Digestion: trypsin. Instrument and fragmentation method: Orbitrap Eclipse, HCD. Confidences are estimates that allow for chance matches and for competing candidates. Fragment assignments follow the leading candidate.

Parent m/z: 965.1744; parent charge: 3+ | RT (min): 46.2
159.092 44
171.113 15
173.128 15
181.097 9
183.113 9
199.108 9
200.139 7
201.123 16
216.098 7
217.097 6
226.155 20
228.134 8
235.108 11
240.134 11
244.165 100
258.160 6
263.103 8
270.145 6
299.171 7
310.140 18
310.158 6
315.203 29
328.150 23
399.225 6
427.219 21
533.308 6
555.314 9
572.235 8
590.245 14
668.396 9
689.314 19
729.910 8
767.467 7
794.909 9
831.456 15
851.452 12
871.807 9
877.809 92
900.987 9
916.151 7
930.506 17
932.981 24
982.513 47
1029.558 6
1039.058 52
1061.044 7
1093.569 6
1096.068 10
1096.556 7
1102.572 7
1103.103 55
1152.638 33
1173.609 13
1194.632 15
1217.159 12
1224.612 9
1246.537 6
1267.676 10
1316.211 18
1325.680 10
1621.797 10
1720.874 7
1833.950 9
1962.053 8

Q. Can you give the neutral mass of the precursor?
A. Subtract 1.00728 from the m/z and multiply the result by 3: 2892.501 Da.

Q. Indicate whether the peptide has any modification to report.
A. Yes, the peptide is modified: carbamidomethylation on C13.

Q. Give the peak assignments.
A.
m/z 244.165: y2 +PK
m/z 315.203: y3 +A
m/z 258.160: y5++ +SL
m/z 831.456: y9
m/z 1173.609: y13
m/z 794.909: y16++ +RC(+57.02)V
m/z 851.452: y17++ +L
m/z 932.981: y18++ +Y
m/z 1039.058: y20++ +LV
m/z 1103.103: y21++ +K
m/z 1152.638: y22++ +V
m/z 1217.159: y23++ +E
m/z 1267.676: y24++ +T
m/z 1316.211: y25++ +P
m/z 877.809: y25+++
m/z 916.151: y26+++ +D
m/z 263.103: b2 +FD
m/z 590.245: b5 +PTE
m/z 689.314: b6 +V
m/z 1029.558: b9 +KLV
m/z 1096.068: b20++
m/z 1325.680: b25++
m/z 226.155: y2-H2O
m/z 572.235: b5-H2O
m/z 1224.612: b23-H2O++
m/z 235.108: a2
m/z 171.113: int PT-CO
m/z 173.128: int SL-CO
m/z 181.097: int PT-H2O
m/z 183.113: int SL-H2O
m/z 199.108: int PT
m/z 201.123: int SL
m/z 228.134: int VGA
m/z 310.140: int PTE-H2O
m/z 328.150: int PTE
m/z 427.219: int PTEV
m/z 555.314: int PTEVK
m/z 668.396: int PTEVKL

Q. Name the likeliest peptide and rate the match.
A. FDPTEVKLVYLRC(+57.02)VGGEVGATSSLAPK - high